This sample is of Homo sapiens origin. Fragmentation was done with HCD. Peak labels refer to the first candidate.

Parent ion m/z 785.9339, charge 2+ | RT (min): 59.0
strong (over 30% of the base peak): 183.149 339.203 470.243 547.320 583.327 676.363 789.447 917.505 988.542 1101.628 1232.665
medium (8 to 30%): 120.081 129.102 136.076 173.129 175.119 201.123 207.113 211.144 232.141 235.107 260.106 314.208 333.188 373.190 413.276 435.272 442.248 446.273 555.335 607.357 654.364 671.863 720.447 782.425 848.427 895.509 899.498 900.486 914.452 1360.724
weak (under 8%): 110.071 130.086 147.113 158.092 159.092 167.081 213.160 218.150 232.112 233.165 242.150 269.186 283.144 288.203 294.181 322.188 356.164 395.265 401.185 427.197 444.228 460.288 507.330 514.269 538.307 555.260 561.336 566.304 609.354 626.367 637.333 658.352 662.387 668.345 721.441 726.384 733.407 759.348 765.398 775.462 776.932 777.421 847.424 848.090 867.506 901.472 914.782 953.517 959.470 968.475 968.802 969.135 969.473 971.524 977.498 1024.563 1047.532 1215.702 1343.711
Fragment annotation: 158.092 -> y1-NH3, 175.119 -> y1, 183.149 -> a2, 211.144 -> b2, 232.112 -> internal QM-CO, 232.141 -> y2, 242.150 -> internal IQ, 260.106 -> internal QM, 333.188 -> y3, 339.203 -> b3, 373.190 -> internal IQM, 442.248 -> a4, 444.228 -> internal QMLA, 446.273 -> y4, 470.243 -> b4, 547.320 -> y5, 555.335 -> a5, 566.304 -> b5-NH3, 583.327 -> b5, 626.367 -> a6, 637.333 -> b6-NH3, 654.364 -> b6, 658.352 -> y6-H2O, 671.863 -> y12-H2O++, 676.363 -> y6, 765.398 -> b7-NH3, 776.932 -> parent-H2O++, 777.421 -> parent-NH3++, 782.425 -> b7, 789.447 -> y7, 895.509 -> b8, 899.498 -> y8-H2O, 900.486 -> y8-NH3, 917.505 -> y8, 971.524 -> y9-NH3, 988.542 -> y9, 1101.628 -> y10, 1232.665 -> y11, 1343.711 -> y12-NH3, 1360.724 -> y12
Candidates:
1) PIQMLAQLETLTGR	99%
Modified residues: none; Monoisotopic mass: 1569.8549 Da; Error: -1.0 ppm; Intensity explained: 67%; Backbone bonds with an ion: 12 of 13; Taxon: Homo sapiens; Measured neutral mass: 1569.853 Da